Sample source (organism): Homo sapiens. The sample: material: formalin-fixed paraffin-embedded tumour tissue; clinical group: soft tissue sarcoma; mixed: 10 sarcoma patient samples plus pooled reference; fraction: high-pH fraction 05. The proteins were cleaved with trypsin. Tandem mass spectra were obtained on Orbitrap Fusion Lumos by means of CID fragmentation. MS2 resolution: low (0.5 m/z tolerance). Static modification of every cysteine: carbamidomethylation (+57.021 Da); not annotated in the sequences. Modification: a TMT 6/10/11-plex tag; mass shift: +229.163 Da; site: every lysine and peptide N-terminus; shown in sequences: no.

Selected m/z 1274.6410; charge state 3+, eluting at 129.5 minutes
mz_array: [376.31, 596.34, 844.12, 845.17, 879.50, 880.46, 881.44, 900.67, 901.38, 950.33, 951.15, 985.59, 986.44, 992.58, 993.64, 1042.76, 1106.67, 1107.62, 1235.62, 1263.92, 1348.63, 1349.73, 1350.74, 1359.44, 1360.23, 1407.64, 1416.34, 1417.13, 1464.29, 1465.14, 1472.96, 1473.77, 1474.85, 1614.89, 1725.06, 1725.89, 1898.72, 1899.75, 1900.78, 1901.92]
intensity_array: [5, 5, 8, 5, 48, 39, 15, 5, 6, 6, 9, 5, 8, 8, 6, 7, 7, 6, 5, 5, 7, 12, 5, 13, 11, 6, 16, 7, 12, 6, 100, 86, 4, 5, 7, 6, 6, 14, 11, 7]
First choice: QPNCDDPETEEAALVAIDYINQNLPWGYK
Match probability: 0.90
Competing matches: n/a
Chemical formula: C164[13C]8H259N39[15N]2O55S | Theoretical neutral mass: 3820.8660 Da | Precursor error: +9.2 ppm | Matched intensity: 23% | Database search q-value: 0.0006 | Protein: Alpha-2-HS-glycoprotein (AHSG, P02765) | Protein's organism: Homo sapiens
Fragment ions: 376.31 y1, 596.34 y3, 844.12 b5 or b13++, 879.50 y5, 900.67 b14++, 985.59 b16++, 992.58 y6, 993.64 y6 isotope, 1106.67 y7, 1348.63 y9, 1349.73 b22-H2O++, 1898.72 b15